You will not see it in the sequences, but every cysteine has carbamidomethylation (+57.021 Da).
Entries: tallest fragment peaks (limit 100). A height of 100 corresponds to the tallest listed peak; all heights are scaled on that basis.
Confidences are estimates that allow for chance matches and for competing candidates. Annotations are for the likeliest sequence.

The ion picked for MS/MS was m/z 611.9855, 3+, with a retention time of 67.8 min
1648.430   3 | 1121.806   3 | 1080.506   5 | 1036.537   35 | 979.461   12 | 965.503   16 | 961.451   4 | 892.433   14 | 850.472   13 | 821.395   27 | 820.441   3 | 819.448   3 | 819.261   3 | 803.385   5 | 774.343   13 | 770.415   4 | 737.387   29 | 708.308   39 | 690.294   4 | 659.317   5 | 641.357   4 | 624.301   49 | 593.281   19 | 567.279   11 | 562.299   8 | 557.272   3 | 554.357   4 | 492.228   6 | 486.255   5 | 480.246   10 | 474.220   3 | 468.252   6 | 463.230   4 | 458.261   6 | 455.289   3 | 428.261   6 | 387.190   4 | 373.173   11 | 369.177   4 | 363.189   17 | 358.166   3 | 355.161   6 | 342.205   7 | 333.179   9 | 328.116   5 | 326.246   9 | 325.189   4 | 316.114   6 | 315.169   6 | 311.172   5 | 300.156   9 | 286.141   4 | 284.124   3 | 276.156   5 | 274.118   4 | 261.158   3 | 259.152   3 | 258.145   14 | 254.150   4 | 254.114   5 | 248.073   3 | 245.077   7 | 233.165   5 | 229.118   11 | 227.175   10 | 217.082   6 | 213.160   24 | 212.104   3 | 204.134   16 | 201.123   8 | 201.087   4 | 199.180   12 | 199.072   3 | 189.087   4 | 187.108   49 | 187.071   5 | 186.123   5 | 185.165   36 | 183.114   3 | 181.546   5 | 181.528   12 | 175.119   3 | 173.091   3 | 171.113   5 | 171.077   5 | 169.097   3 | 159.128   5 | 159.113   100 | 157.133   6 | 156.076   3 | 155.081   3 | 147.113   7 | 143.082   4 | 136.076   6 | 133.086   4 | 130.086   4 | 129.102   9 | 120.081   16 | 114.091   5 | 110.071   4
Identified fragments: {"147.113": "y1", "276.156": "y2", "363.189": "y3", "492.228": "y4", "593.281": "y5", "708.308": "y6", "821.395": "y7", "892.433": "y8", "979.461": "y9", "1080.506": "y10", "213.160": "b2", "326.246": "b3", "554.357": "b5", "129.102": "y1-H2O", "130.086": "y1-NH3", "258.145": "y2-H2O", "173.091": "y3-H2O²⁺", "474.220": "y4-H2O", "690.294": "y6-H2O", "803.385": "y7-H2O", "961.451": "y9-H2O", "567.279": "y11-H2O²⁺", "185.165": "a2", "300.156": "ALD internal", "316.114": "DEA internal", "342.205": "LLD internal", "387.190": "SALD internal", "455.289": "LLLD internal"}
Peptide matches:
#1 VLLLDEATSALDTESEK: 0.99
Molecular formula: C78H132N18O32 | Calculated monoisotopic mass: 1832.9255 Da | Bonds covered: 13 of 16 | Neutral mass: 1832.935 Da | Order not fixed by the main ion series: V1-L2, L4-D5, E6-A7
Likely interfering peptide: SVADLLGSFEGK [z=2] - b2 187.108, y2 204.134, y3 333.179, b4 373.173, y4 480.246, b5 486.255, y6 624.301, y7 737.387, y8 850.472, y9 965.503, y10 1036.537

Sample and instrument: Organism: Mus musculus. Sample details: material: liver extracellular matrix scaffold; genotype: wild type (Mfap2+/+ littermate); treatment: carbon tetrachloride (CCl4) injection; time: 8 weeks of CCl4; extract: decellularized insoluble matrix, in-solution digest. Cleaved with trypsin. These are HCD spectra acquired on LTQ Orbitrap Elite.